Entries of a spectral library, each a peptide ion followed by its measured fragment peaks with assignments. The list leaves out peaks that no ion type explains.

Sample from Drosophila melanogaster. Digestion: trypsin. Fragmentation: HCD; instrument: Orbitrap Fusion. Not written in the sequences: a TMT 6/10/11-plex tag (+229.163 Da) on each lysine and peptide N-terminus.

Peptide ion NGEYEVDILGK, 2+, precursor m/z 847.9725
230.170; 100% [whole tag] / 293.113; 5% [int. EY] / 316.218; 10% [a(1)] / 344.213; 28% [b(1)] /
376.276; 27% [y(1)] / 401.235; 14% [b(2)] / 433.297; 55% [y(2)] / 502.283; 20% [a(3)] /
530.277; 47% [b(3)] / 546.382; 35% [y(3)] / 659.466; 42% [y(4)] / 665.346; 9% [a(4)] /
693.341; 20% [b(4)] / 774.493; 23% [y(5)] / 794.389; 14% [a(5)] / 822.384; 45% [b(5)] /
839.465; 9% [prec-17^2] / 839.962; 12% [prec-17^2 M+1] / 873.562; 13% [y(6)] / 893.457; 5% [a(6)] /
921.453; 14% [b(6)] / 1002.604; 7% [y(7)] / 1019.455; 7% [b(7)-17] / 1036.479; 73% [b(7)] /
1149.563; 16% [b(8)] / 1165.667; 7% [y(8)] / 1166.670; 8% [y(8) M+1] / 1262.648; 7% [b(9)] /
1263.651; 9% [b(9) M+1]
How sure: almost certain

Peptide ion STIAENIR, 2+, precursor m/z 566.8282
158.093; 19% [y(1)-17] / 175.119; 97% [y(1)] / 230.170; 78% [whole tag] / 271.176; 18% [y(2)-17] /
288.203; 14% [y(2)] / 289.207; 14% [a(1)] / 315.130; 12% [int. AEN] / 317.202; 26% [b(1)] /
385.219; 21% [y(3)-17] / 402.246; 47% [y(3)] / 418.250; 47% [b(2)] / 503.339; 20% [a(3)] /
531.334; 73% [b(3)] / 557.825; 19% [prec-18^2] / 602.328; 24% [y(5)] / 602.371; 90% [b(4)] /
703.419; 19% [a(5)] / 715.410; 20% [y(6)] / 731.414; 100% [b(5)] / 816.458; 30% [y(7)] /
845.457; 98% [b(6)]
How sure: almost certain

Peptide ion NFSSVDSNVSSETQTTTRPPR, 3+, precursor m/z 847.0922
175.119; 34% [y(1)] / 202.082; 15% [int. SN] / 230.170; 68% [whole tag] / 316.218; 15% [a(1)] /
344.213; 52% [b(1)] / 352.197; 22% [y(3)-17] / 369.224; 95% [y(3)] / 463.286; 22% [a(2)] /
491.281; 29% [b(2)] / 529.290; 26% [y(9)^2] / 578.313; 34% [b(3)] / 609.346; 12% [y(5)-17] /
647.334; 26% [b(4)-18] / 665.345; 66% [b(4)] / 710.393; 20% [y(6)-17] / 764.413; 41% [b(5)] /
811.442; 30% [y(7)-17] / 830.916; 61% [y(15)^2] / 831.417; 100% [y(15)^2 M+1] / 841.421; 39% [prec-17^3] /
879.440; 97% [b(6)] / 939.503; 16% [y(8)-17] / 948.462; 15% [b(7)-18] / 966.472; 33% [b(7)] /
1040.547; 23% [y(9)-17] / 1080.515; 71% [b(8)] / 1179.583; 14% [b(9)] / 1256.622; 17% [y(11)-17] /
1343.654; 29% [y(12)-17] / 1344.656; 31% [y(12)-17 M+1]
How sure: almost certain

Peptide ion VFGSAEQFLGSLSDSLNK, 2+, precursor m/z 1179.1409
230.170; 100% [whole tag] / 301.243; 28% [a(1)] / 329.238; 42% [b(1)] / 376.275; 26% [y(1)] /
448.312; 6% [a(2)] / 473.292; 5% [y(2)-17] / 476.307; 21% [b(2)] / 490.318; 26% [y(2)] /
533.328; 14% [b(3)] / 592.365; 10% [a(4)] / 603.402; 10% [y(3)] / 620.360; 24% [b(4)] /
663.403; 8% [a(5)] / 690.434; 49% [y(4)] / 691.397; 18% [b(5)] / 792.445; 9% [a(6)] /
805.461; 10% [y(5)] / 820.440; 30% [b(6)] / 892.494; 19% [y(6)] / 920.505; 9% [a(7)] /
948.498; 38% [b(7)] / 1005.577; 9% [y(7)] / 1067.572; 8% [a(8)] / 1092.609; 9% [y(8)] /
1095.566; 27% [b(8)] / 1131.620; 3% [y(9)-18] / 1149.630; 28% [y(9)] / 1170.633; 7% [prec-17^2] /
1208.650; 15% [b(9)] / 1262.714; 12% [y(10)] / 1265.671; 7% [b(10)] / 1334.693; 4% [b(11)-18] /
1352.703; 6% [b(11)] / 1409.783; 8% [y(11)] / 1667.845; 5% [b(14)]
How sure: almost certain